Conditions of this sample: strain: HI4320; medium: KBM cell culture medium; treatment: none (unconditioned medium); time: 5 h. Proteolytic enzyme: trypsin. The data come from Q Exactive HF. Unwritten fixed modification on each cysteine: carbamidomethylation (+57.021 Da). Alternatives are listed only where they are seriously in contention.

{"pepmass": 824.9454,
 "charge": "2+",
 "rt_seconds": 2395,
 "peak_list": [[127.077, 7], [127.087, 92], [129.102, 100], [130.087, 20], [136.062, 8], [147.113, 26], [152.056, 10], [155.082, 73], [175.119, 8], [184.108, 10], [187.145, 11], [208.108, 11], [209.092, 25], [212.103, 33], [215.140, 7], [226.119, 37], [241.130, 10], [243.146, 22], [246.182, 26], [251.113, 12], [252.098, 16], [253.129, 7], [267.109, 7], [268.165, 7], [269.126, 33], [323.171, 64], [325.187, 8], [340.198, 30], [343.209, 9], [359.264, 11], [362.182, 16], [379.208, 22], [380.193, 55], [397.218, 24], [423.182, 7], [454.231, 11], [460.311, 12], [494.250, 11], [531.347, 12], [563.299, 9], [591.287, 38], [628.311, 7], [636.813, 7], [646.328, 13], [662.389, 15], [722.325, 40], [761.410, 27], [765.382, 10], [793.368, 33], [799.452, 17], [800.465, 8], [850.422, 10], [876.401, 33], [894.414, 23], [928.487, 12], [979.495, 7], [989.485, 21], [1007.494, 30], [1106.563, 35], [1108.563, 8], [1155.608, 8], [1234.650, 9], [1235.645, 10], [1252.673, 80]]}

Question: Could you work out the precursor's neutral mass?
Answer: From (m/z − 1.00728) × 2 we get 1647.876 Da.

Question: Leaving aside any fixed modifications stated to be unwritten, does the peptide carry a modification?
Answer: No, there is none to report.

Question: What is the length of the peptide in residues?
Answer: Peptide length = 16 residues.

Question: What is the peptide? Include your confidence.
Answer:
  GPNKPGGIEHMATLVK 0.99

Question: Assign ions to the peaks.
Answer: 127.087 [a2]; 129.102 [y1-H2O]; 130.087 [y1-NH3]; 147.113 [y1]; 155.082 [b2]; 184.108 [int PN-CO]; 187.145 [int TL-CO]; 212.103 [int PN]; 215.140 [int TL]; 241.130 [a3]; 243.146 [int NK]; 246.182 [y2]; 251.113 [b3-H2O]; 252.098 [b3-NH3]; 267.109 [int EH]; 269.126 [b3]; 325.187 [int PGGI]; 340.198 [int PNK]; 359.264 [y3]; 379.208 [b4-H2O]; 380.193 [b4-NH3]; 397.218 [b4]; 454.231 [int PGGIE]; 460.311 [y4]; 494.250 [b10²⁺]; 531.347 [y5]; 591.287 [b7-NH3]; 636.813 [b13-H2O²⁺]; 662.389 [y6]; 799.452 [y7]; 928.487 [y8]; 1155.608 [y11]; 1234.650 [y12-H2O]; 1235.645 [y12-NH3]; 1252.673 [y12]